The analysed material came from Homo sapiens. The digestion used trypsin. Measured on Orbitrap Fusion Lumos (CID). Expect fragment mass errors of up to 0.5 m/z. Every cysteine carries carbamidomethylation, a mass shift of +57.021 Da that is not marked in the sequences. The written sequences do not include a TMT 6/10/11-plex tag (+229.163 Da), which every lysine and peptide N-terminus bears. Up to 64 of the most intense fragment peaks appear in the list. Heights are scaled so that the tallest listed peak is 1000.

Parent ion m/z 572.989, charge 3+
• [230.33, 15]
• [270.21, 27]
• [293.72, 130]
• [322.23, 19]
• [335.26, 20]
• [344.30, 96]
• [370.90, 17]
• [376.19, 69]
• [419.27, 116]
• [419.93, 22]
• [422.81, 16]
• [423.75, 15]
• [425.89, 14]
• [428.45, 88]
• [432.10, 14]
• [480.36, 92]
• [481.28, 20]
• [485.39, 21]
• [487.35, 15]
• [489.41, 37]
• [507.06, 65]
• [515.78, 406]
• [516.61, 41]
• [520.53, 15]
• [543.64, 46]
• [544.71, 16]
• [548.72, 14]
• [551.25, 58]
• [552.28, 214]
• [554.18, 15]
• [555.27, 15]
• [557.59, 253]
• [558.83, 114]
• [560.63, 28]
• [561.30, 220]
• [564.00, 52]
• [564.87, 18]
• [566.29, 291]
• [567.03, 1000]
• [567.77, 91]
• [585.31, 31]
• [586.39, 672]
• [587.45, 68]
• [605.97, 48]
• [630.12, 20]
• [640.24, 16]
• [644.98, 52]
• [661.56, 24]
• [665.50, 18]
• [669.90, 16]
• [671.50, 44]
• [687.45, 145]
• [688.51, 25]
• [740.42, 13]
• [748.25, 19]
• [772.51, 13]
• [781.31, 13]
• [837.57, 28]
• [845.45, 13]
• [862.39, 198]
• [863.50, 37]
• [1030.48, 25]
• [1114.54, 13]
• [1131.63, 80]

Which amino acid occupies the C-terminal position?
K = lysine.

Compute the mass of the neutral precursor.
It is 1715.945 Da, since (m/z − 1.00728) × 3 gives that value.

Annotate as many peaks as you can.
376.19 y1 | 489.41 y2 | 586.39 y3 | 293.72 y3++ | 687.45 y4 | 344.30 y4++ | 428.45 y6++ | 485.39 y7++ | 862.39 b7 | 480.36 b8++ | 1030.48 b9 | 515.78 b9++ | 1131.63 b10 | 566.29 b10++ | 671.50 b12++ | 837.57 y6-H2O | 419.27 y6-H2O++ | 605.97 b11-H2O++ | 567.03 precursor-H2O+++ | 587.45 y3 isotope | 688.51 y4 isotope | 863.50 b7 isotope

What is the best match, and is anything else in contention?
GEASSSNPATPIK
ID confidence: 0.99

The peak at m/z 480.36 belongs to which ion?
mz=480.36; ion=b8++; description=the first 8 residues (GEASSSNP), charge 2+

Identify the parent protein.
Golgin subfamily A member 3 (GOLGA3, Q08378), residues 1387 to 1399.

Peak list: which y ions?
y1, y2, y3, y4, y6 and y7.

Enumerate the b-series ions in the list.
b7, b8, b9, b10 and b12.